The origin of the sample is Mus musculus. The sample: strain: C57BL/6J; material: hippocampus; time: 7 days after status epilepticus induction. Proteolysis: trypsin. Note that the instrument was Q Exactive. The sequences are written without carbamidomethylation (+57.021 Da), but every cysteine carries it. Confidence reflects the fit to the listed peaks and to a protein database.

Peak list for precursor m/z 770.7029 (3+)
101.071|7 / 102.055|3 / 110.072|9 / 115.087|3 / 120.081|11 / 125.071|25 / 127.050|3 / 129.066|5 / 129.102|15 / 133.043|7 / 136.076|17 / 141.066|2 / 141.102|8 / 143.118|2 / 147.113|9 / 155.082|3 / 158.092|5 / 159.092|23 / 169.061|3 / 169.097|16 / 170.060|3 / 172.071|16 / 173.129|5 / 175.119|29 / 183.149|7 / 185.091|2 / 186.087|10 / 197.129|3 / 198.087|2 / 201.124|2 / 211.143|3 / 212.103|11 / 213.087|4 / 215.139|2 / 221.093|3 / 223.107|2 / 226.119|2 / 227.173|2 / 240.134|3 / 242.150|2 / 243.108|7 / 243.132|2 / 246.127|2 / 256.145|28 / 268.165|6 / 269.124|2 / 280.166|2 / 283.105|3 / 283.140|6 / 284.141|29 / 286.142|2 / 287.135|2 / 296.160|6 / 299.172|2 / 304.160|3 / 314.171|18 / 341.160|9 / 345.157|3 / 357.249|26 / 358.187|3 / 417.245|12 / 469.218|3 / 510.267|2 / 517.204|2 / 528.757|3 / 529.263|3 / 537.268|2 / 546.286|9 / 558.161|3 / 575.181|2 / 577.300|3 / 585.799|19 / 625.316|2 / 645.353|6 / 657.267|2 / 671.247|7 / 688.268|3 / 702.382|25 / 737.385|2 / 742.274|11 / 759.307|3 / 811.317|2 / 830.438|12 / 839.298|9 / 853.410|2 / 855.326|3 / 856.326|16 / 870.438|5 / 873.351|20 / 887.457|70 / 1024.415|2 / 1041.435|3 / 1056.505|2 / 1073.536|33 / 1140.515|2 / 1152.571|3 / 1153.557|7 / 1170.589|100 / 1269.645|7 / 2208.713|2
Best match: GNAGDCLANPAVPWGQGVEIER
Probability: 99%
Close rivals: -
Modified residues: only the fixed ones | Calculated mass: 2309.0859 Da | Mass error: +0.4 ppm | Cleavages seen: 17 of 21 | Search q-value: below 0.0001 | Protein match: Glutamate receptor 2 (Gria2, P23819) | Protein's organism: Mus musculus | Precursor neutral mass: 2309.087 Da | Residues whose order the peaks leave open: G1-N2, G4-C6, P10-A11
Fragment annotation:
101.07 → imm(Q)
102.06 → imm(E)
129.07 → internal AG
133.04 → imm(C(cam))
141.10 → internal PA-CO
158.09 → y1-NH3+
159.09 → imm(W)
169.10 → internal PA
172.07 → b2+
175.12 → y1+
186.09 → internal NA
197.13 → internal VP
212.10 → internal NP
215.14 → internal EI-CO
243.11 → b3+
243.13 → internal EI
256.15 → internal PW-CO
268.17 → internal PAV
283.11 → b4-NH3+
283.14 → internal ANP
284.14 → internal PW
286.14 → internal GVE
287.14 → y2-NH3+
299.17 → internal LAN
304.16 → y2+
314.17 → y5-H2O++
341.16 → internal PWG
345.16 → internal CLA
417.25 → y3+
469.22 → internal PWGQ
528.76 → y9-NH3++
529.26 → y4-NH3+
537.27 → y9++
546.29 → y4+
558.16 → b6-NH3+
575.18 → b6+
585.80 → y10++
645.35 → y5+
671.25 → b7-NH3+
688.27 → b7+
702.38 → y6+
742.27 → b8-NH3+
759.31 → b8+
830.44 → y7+
855.33 → b9-H2O+
856.33 → b9-NH3+
870.44 → y8-NH3+
873.35 → b9+
887.46 → y8+
1024.42 → b11-NH3+
1041.44 → b11+
1056.51 → y9-NH3+
1073.54 → y9+
1140.52 → b12+
1152.57 → y10-H2O+
1153.56 → y10-NH3+
1170.59 → y10+
1269.65 → y11+